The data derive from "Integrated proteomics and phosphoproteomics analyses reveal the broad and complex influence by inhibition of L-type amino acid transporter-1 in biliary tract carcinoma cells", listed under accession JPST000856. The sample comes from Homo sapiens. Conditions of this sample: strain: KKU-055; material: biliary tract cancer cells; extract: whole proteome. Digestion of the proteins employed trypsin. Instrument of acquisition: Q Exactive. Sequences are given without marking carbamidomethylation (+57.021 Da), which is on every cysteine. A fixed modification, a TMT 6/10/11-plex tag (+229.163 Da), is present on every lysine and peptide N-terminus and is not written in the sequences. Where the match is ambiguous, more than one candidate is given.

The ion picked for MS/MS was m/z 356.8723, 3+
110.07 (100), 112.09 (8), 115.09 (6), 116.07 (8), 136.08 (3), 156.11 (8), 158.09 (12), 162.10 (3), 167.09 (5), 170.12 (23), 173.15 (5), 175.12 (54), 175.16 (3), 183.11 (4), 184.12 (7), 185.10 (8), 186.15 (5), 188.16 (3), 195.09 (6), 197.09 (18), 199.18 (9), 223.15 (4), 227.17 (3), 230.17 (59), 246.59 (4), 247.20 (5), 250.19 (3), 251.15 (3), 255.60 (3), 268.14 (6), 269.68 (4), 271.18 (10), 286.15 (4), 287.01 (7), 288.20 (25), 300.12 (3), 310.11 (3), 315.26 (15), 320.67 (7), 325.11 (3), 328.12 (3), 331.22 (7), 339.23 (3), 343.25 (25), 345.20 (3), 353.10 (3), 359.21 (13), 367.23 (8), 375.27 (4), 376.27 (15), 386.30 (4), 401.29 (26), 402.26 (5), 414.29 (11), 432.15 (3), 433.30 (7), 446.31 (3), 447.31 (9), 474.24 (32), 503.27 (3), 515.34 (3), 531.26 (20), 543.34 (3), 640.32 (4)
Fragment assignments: y1 (175.12), y2 (288.20), y3 (401.29), y4^2+ (269.68), b1 (359.21), b2 (474.24), b3 (531.26), y1-NH3 (158.09), y2-NH3 (271.18), a1 (331.22), a3 (503.27), int(GH-CO) (167.09), int(GH) (195.09), int(IL-CO) (199.18), int(HI-CO) (223.15), int(IL) (227.17), int(HI) (251.15), int(DGH) (310.11), H immonium (110.07), R-NH3 immonium (112.09), whole tag (230.17)
Candidates:
1. EDGHILR (confident, 99%)
Error: +2.3 ppm
Intensity explained: 59%
Bond coverage: 6 of 6
Order taken from the database: none